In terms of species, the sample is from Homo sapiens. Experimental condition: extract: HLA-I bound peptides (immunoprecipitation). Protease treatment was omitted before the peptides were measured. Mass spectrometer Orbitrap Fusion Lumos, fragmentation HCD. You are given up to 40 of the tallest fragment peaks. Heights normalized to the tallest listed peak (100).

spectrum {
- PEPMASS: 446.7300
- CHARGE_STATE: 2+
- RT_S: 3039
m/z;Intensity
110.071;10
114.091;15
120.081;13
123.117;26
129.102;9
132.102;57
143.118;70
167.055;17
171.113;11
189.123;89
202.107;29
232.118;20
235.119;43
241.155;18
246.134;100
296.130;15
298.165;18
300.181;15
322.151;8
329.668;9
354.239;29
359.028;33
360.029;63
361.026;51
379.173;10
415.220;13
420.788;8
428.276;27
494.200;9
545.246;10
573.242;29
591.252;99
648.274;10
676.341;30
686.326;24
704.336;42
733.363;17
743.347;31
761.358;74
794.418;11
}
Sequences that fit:
  PHSGPDLGI - 0.99
PTMs: none; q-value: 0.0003; Protein: Protein phosphatase 1 regulatory subunit 3B (PPP1R3B, Q86XI6); Residues: 246-254; Stretches of unproven order: P1-H2, P5-D6
Assignments:
m/z 110.071: imm. H
m/z 114.091: y1-H2O+
m/z 132.102: y1+
m/z 171.113: y2-H2O+
m/z 189.123: y2+
m/z 235.119: b2+
m/z 296.130: b6++
m/z 322.151: b3+
m/z 379.173: b4+
m/z 573.242: b6-H2O+
m/z 591.252: b6+
m/z 676.341: a7+
m/z 686.326: b7-H2O+
m/z 704.336: b7+
m/z 733.363: a8+
m/z 743.347: b8-H2O+
m/z 761.358: b8+